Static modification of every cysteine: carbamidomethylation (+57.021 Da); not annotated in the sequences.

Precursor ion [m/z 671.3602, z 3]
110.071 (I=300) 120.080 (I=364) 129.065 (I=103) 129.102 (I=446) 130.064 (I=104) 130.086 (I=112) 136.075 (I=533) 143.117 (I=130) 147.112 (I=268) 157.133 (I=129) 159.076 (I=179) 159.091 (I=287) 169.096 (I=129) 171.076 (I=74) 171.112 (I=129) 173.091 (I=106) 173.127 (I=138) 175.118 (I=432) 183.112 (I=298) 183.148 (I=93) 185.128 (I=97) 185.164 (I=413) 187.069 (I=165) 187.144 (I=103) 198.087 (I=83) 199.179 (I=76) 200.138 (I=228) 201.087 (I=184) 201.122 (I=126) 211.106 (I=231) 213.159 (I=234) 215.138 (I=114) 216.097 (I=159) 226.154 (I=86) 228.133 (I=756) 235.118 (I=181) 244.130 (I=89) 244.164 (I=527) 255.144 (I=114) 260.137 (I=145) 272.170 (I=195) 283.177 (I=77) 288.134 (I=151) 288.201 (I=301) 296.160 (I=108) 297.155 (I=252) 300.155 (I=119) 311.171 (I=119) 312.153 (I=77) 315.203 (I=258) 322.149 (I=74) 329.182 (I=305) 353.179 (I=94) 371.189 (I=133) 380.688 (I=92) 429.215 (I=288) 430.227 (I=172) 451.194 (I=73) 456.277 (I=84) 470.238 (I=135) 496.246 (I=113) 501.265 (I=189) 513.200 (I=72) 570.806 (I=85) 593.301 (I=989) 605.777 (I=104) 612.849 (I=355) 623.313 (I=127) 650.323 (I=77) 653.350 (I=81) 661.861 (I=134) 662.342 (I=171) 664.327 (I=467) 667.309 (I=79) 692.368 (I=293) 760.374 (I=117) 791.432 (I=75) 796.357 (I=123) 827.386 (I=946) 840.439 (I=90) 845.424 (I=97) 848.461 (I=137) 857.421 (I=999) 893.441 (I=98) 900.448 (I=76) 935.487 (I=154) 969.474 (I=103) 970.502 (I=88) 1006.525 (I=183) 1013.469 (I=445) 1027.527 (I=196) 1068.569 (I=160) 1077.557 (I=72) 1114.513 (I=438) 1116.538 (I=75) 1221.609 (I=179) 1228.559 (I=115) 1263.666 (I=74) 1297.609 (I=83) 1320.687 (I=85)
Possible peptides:
* VLNTPSHSGLASGVVPSSFR [99%]
Modified residues: none | Elemental formula: C88H142N26O28 | Monoisotopic mass: 2011.0487 Da | Precursor error: +5.0 ppm | Cleavages seen: 11 of 19 | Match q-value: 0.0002 | Measured neutral mass: 2011.059 Da
Interpreted peaks: 593.301 is y5; 175.118 is y1; 185.164 is a2; 120.080 is imm(F); 110.071 is imm(H); 692.368 is y6; 297.155 is y5²⁺; 213.159 is b2; 1006.525 is b10; 1221.609 is b13; 216.097 is ASG internal; 935.487 is y9; 848.461 is y8; 371.189 is VPSS internal; 496.246 is y4; 893.441 is b9; 244.130 is SGV internal; 1320.687 is b14; 198.087 is ASG-H2O internal; 900.448 is y18²⁺; 791.432 is y7; 322.149 is PSH internal; 1263.666 is y13; 1077.557 is b11
Likely also present: LNTWYYADAPK (2+), giving 147.112 is y1; 228.133 is b2; 244.164 is y2; 315.203 is y3; 329.182 is b3; 430.227 is y4; 501.265 is y5; 664.327 is y6; 827.386 is y7; 1013.469 is y8; 1114.513 is y9; 1228.559 is y10

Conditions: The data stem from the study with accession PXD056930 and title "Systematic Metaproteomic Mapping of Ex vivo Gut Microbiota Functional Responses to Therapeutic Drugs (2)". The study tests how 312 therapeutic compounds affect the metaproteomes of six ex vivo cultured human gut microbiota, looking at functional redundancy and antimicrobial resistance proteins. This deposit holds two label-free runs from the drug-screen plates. The sample: organism: human gut metagenome; material: feces (ex vivo cultured gut microbiota). The proteins underwent trypsin digestion. Setup: Orbitrap Exploris 480, HCD.